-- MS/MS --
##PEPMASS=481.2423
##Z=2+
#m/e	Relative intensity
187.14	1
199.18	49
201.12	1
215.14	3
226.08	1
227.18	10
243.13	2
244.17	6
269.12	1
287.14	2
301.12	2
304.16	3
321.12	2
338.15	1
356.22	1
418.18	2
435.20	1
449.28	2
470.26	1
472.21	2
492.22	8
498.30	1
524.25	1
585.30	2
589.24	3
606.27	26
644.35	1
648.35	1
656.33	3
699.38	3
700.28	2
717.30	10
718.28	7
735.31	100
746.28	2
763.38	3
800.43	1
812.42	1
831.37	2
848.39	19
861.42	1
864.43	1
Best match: LIENGMER
Reliability: confident, 99%
Could also be: none close
Mods: none; Formula: C39H68N12O14S; Theoretical neutral mass: 960.4699 Da; Error: +0.2 ppm; Explained intensity: 85%; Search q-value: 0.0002; Source protein: General negative regulator of transcription subunit 5 (NOT5, Q12514); Position in protein: 85-92; Residues the ladder does not order: E7-R8
Peak identities:
735.31	y6
199.18	a2
606.27	y5
848.39	y7
717.30	y6-H2O
227.18	b2
492.22	y4
718.28	y6-NH3
589.24	y5-NH3
304.16	y2
215.14	IE-CO internal
301.12	ENG internal
831.37	y7-NH3
287.14	y2-NH3
418.18	y3-NH3
243.13	IE internal
435.20	y3
470.26	b4
356.22	b3

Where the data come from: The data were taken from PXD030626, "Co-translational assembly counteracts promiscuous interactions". Sampled organism(s): Saccharomyces cerevisiae. Experimental condition: material: affinity pull-down eluate. Proteolytic enzyme: trypsin. The spectra were recorded on Orbitrap Fusion Lumos. Processing: isotope clusters collapsed and converted to charge 1; other peaks left as measured.